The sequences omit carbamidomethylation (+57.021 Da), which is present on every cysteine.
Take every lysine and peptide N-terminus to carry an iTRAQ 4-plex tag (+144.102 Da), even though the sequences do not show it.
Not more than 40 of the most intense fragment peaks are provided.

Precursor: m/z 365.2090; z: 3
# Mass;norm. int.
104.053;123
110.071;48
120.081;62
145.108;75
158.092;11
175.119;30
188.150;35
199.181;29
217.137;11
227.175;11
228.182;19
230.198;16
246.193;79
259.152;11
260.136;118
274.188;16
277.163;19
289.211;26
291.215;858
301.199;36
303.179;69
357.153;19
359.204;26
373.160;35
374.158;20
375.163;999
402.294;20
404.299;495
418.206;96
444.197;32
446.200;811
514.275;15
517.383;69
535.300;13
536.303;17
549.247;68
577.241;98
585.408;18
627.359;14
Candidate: DDAMLLK - 99%
Modified residues: only the fixed ones | Chemical formula: C42[13C]6H84N10[15N]2O14S | Monoisotopic mass: 1092.6093 Da | Precursor mass error: -3.7 ppm | Intensity explained: 86% | Cleavages seen: 6 of 6
Assigned peaks: y1 291.215, y2 404.299, y3 517.383, b1 260.136, b2 375.163, b3 446.200, b4 577.241, y1-NH3 274.188, b2-H2O 357.153, a3 418.206, a4 549.247, p-H2O^3 359.204, internal-LL-CO 199.181, internal-LL 227.175, immonium M 104.053, intact tag 145.108

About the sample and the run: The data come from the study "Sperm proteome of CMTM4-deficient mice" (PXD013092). The sample material stems from Mus musculus. Conditions of this sample: material: sperm; itraq mix: Cmtm4 knockout and wild type. Proteins were cut into peptides with trypsin. The data come from Q Exactive.